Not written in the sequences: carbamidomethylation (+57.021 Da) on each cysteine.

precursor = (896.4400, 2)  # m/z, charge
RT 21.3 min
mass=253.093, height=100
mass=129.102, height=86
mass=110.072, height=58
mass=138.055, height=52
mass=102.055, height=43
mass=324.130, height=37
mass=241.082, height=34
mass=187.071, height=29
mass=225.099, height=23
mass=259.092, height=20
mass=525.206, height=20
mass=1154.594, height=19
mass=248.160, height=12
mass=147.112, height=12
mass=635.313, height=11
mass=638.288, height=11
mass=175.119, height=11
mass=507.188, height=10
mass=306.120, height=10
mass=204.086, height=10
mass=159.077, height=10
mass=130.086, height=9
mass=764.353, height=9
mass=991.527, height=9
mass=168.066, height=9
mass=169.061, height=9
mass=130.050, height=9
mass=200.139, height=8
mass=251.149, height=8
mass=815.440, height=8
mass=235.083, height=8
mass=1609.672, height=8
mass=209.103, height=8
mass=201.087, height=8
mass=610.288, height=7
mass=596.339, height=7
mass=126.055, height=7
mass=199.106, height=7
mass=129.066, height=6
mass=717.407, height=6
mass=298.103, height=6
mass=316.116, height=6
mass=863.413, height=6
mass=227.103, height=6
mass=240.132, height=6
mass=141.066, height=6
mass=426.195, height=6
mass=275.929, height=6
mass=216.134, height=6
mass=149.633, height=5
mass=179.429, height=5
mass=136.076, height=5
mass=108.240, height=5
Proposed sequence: DHASNIYKVEGGCITK
Probability correct: 0.99
Alternatives: none in contention
Mods: only the fixed ones | Precursor error: +1.8 ppm | Explained intensity: 67% | Protein's organism: Homo sapiens
What each peak is:
102.06	imm E
110.07	imm H
129.10	y1-H2O+
130.09	y1-NH3+
136.08	imm Y
141.07	internal AS-H2O
147.11	y1+
159.08	internal AS
169.06	internal EG-H2O
187.07	internal EG
209.10	internal HA
225.10	a2+
235.08	b2-H2O+
248.16	y2+
253.09	b2+
306.12	b3-H2O+
324.13	b3+
507.19	b5-H2O+
525.21	b5+
635.31	y6+
638.29	b6+
764.35	y7+
863.41	y8+
991.53	y9+
1154.59	y10+

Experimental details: Derived from Homo sapiens. Systematic proteome study of the inflammatory response of primary human endothelial cells and fibroblasts stimulated with interleukin 1-beta, with cells fractionated into secreted, cytoplasmic and nuclear proteins. This dataset holds the cytoplasmic fraction of stimulated umbilical vein endothelial cells only; unstimulated controls are in a separate dataset. Experimental condition: strain: HUVEC (primary human umbilical vein endothelial cells); material: endothelial cells; treatment: interleukin 1-beta; extract: cytoplasmic fraction; method: Q Exactive, data-dependent acquisition, label-free. Digestion enzyme: trypsin. Fragmentation: HCD.